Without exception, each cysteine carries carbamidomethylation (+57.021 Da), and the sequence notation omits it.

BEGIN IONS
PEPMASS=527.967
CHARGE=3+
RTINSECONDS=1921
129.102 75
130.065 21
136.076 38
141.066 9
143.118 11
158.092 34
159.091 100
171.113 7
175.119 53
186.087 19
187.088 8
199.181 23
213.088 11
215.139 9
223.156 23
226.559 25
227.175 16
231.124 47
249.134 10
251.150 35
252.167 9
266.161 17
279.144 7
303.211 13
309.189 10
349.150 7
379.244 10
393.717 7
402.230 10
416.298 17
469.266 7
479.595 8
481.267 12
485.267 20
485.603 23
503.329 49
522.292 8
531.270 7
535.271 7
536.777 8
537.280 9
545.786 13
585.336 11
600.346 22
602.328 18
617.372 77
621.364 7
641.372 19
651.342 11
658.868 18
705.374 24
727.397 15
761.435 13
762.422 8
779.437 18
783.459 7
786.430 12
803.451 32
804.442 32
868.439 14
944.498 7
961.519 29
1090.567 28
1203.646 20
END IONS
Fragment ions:
175.12  y1 +R
303.21  y2 +K
416.30  y3 +L
503.33  y4 +S
252.17  y4(2+)
617.37  y5 +N
309.19  y5(2+)
803.45  y6 +W
402.23  y6(2+)
961.52  y8 +GT
481.27  y8(2+)
1090.57  y9 +E
545.79  y9(2+)
1203.65  y10 +L
602.33  y10(2+)
658.87  y11(2+) +L
727.40  y12(2+) +H
485.27  y12(3+)
266.16  b2 +KH
379.24  b3 +L
621.36  b5 +LE
779.44  b7 +GT
158.09  y1-NH3
600.35  y5-NH3
786.43  y6-NH3
393.72  y6-NH3(2+)
944.50  y8-NH3
536.78  y9-H2O(2+)
249.13  b2-NH3
761.44  b7-H2O
762.42  b7-NH3
522.29  prec-NH3(3+)
199.18  int LL-CO
223.16  int HL-CO
227.18  int LL
251.15  int HL
159.09  imm(W)
485.60  y12(3+) M+1
537.28  y9-H2O(2+) M+1
Top hit: KHLLEGTWNSLKR, confident
Elemental formula: C71H116N22O19
Calculated monoisotopic mass: 1580.8787 Da
Share of listed intensity explained: 66%
Backbone bonds with an ion: 11 of 12
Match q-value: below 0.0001
From protein: Oxidoreductase, aryl-alcohol dehydrogenase like protein (Ferpe_1012, H9UC78)
Species: Fervidobacterium pennivorans
Precursor neutral mass: 1580.879 Da
Stretches of unproven order: G6-T7

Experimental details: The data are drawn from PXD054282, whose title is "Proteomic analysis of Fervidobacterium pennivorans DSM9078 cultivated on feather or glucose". The sample comes from Fervidobacterium pennivorans DSM 9078. Sample conditions: strain: DSM 9078; genome: CP003260. Peptides were produced with trypsin as the protease. MS used: Orbitrap Exploris 480.